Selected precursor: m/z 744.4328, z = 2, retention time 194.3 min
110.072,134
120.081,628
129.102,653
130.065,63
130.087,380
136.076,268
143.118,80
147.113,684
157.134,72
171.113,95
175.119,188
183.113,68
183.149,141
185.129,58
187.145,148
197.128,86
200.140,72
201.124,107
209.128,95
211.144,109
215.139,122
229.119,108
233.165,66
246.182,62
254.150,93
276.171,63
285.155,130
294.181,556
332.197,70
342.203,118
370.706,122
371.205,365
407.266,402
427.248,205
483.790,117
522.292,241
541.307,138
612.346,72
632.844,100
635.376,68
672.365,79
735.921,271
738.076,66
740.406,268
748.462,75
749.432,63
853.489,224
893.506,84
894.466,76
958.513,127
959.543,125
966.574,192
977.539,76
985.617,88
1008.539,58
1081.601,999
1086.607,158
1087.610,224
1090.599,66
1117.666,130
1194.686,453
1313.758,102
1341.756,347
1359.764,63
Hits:
1) RVDQLQLIDLFK (99%)
Modifications: none
Molecular formula: C68H114N18O19
Calculated monoisotopic mass: 1486.8508 Da
Share of listed intensity explained: 69%
Cleavages seen: 8 of 11
Source protein: Vacuolar protein sorting-associated protein 53 homolog (Vps53, Q9VQY8)
Taxon: Drosophila melanogaster
Precursor neutral mass: 1486.851 Da
Stretches of unproven order: R1-D3, Q4-L5
Annotated peaks: 120.081 (immonium F); 129.102 (y1-H2O); 130.087 (y1-NH3); 147.113 (y1); 201.124 (ID-CO internal); 229.119 (ID internal); 276.171 (y2-H2O); 294.181 (y2); 342.203 (LID internal); 370.706 (b6++); 371.205 (b3); 407.266 (y3); 427.248 (b7++); 483.790 (b8++); 522.292 (y4); 541.307 (b9++); 612.346 (b5); 635.376 (y5); 735.921 (precursor-NH3++); 740.406 (b6); 748.462 (y6); 853.489 (b7); 966.574 (b8); 1081.601 (b9); 1117.666 (y9); 1194.686 (b10); 1313.758 (y11-H2O); 1341.756 (b11)

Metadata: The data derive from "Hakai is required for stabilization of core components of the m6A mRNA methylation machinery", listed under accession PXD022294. The sample under study is from Drosophila melanogaster. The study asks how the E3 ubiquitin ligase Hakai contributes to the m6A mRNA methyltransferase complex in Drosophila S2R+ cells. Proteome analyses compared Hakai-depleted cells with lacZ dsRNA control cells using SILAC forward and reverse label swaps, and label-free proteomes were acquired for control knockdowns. Recorded for this sample: strain: S2R+; material: cells; genotype: control knockdown (lacZ dsRNA). Protease for the digest: trypsin. How were the spectra acquired? On Q Exactive Plus, using HCD.